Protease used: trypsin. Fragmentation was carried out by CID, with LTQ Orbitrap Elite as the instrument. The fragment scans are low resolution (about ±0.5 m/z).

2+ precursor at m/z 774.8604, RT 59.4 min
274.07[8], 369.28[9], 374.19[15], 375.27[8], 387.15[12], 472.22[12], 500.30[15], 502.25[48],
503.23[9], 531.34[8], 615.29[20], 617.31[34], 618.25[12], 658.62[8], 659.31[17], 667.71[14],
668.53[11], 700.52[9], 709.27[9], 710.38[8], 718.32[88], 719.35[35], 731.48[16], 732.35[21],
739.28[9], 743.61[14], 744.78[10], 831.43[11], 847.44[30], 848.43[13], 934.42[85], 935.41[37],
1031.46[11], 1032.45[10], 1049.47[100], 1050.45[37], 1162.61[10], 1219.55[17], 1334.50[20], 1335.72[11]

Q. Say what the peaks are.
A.
  369.28 b4-18
  374.19 y3
  387.15 b4
  472.22 a5
  500.30 b5
  502.25 y4
  503.23 y4 iso1
  615.29 b6
  617.31 y5
  618.25 y5 iso1
  667.71 y12(2+)
  709.27 y13-18(2+)
  718.32 y6
  719.35 y6 iso1
  831.43 b8
  847.44 y7
  848.43 y7 iso1
  934.42 y8
  935.41 y8 iso1
  1031.46 y9-18
  1049.47 y9
  1050.45 y9 iso1
  1162.61 y10
  1219.55 y11
  1334.50 y12

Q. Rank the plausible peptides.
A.
  ITDGLDSETDQAQR, 0.99

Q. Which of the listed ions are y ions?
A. y3, y4, y5, y6, y7, y8, y9, y10, y11 and y12.

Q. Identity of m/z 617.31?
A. Assignment for m/z 617.31: y5, i.e. the last 5 residues (DQAQR), charge 1+.

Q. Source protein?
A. K Homology domain-containing protein (CFC21_076106, A0A9R1KY46, Triticum aestivum), residues 193 to 206 (other genes whose proteins hold it: 3).